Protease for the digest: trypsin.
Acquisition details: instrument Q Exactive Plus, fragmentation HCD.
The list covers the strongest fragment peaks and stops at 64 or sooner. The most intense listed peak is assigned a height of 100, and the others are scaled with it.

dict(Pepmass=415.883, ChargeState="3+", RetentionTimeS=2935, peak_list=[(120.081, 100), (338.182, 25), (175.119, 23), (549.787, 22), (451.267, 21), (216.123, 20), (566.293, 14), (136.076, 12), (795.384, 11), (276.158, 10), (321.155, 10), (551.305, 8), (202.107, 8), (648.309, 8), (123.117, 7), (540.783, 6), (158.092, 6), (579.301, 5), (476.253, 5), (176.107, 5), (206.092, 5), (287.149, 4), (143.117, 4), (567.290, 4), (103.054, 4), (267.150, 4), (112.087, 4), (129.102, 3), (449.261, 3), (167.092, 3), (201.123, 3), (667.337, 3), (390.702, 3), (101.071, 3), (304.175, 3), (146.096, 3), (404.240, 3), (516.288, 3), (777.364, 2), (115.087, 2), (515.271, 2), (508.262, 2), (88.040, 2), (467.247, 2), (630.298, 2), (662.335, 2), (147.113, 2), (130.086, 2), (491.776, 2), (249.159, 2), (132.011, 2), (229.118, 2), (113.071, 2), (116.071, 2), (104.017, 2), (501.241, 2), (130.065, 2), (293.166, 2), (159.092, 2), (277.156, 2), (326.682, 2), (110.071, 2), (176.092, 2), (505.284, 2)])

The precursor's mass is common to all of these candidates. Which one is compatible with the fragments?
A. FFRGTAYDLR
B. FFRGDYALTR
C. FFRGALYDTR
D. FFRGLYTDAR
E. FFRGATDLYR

E fits best.

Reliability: almost certain
Fragment assignments:
88.040 Imm-D
112.087 Imm-R-NH3
120.081 Imm-F
136.076 Imm-Y
158.092 y1-NH3
175.119 y1
201.123 int(DL-CO)
229.118 int(DL)
249.159 int(LY-CO)
267.150 a2
277.156 int(LY)
304.175 int(FR)
321.155 y2-NH3
338.182 y2
451.267 y3
467.247 y8-H2O^2+
476.253 y8^2+
508.262 b4
540.783 y9-H2O^2+
549.787 y9^2+
551.305 a5
566.293 y4
579.301 b5
662.335 b6-H2O
667.337 y5
777.364 b7-H2O
795.384 b7